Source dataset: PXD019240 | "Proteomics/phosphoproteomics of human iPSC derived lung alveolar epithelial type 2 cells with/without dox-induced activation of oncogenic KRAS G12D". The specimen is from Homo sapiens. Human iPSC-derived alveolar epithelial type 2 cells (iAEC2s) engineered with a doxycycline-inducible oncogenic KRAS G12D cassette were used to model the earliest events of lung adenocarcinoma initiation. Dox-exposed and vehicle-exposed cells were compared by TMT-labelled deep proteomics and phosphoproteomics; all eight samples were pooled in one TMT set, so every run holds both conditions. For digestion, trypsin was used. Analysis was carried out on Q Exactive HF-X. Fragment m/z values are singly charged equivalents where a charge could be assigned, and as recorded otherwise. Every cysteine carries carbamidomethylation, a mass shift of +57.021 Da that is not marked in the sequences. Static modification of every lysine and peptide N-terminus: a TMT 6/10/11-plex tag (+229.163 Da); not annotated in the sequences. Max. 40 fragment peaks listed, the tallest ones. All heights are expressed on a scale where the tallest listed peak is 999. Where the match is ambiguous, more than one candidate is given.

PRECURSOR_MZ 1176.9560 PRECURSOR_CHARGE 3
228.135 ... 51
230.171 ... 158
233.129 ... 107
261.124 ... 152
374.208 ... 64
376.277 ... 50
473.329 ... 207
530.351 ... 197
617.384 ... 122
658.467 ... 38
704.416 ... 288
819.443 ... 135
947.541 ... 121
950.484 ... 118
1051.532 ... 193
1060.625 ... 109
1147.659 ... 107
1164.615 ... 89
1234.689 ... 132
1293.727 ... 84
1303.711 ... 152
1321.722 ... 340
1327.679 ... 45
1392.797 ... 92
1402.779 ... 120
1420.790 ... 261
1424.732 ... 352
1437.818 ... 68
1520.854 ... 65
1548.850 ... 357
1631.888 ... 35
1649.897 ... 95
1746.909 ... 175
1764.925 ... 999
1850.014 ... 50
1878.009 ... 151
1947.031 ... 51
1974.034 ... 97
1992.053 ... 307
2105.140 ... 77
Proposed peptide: AKCELSSSVQTDINLPYLTMDSSGPK
Conf.: 99%
Alternative assignments: -
Chemical formula: C144[13C]12H257N34[15N]3O50S2
Share of listed intensity explained: 98%
Backbone bonds with an ion: 23 of 25
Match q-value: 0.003
From protein: Stress-70 protein, mitochondrial (HSPA9, P38646)
Residues: 315-340
Protein's organism: Homo sapiens
Measured neutral mass: 3527.846 Da
Peak labels: {"internal VQ": 228.135, "tag ion": 230.171, "internal PY-CO": 233.129, "internal PY": 261.124, "internal LPY": 374.208, "y1": 376.277, "y2": 473.329, "y3": 530.351, "y4": 617.384, "b2": 658.467, "y5": 704.416, "y6": 819.443, "b4": 947.541, "y7": 950.484, "y8": 1051.532, "b5": 1060.625, "b6": 1147.659, "y9": 1164.615, "b7": 1234.689, "a8": 1293.727, "b8-H2O": 1303.711, "b8": 1321.722, "y10": 1327.679, "a9": 1392.797, "b9-H2O": 1402.779, "b9": 1420.790, "y11": 1424.732, "a10": 1520.854, "b10": 1548.850, "b11-H2O": 1631.888, "b11": 1649.897, "b12-H2O": 1746.909, "b12": 1764.925, "a13": 1850.014, "b13": 1878.009, "b14-H2O": 1974.034, "b14": 1992.053, "b15": 2105.140}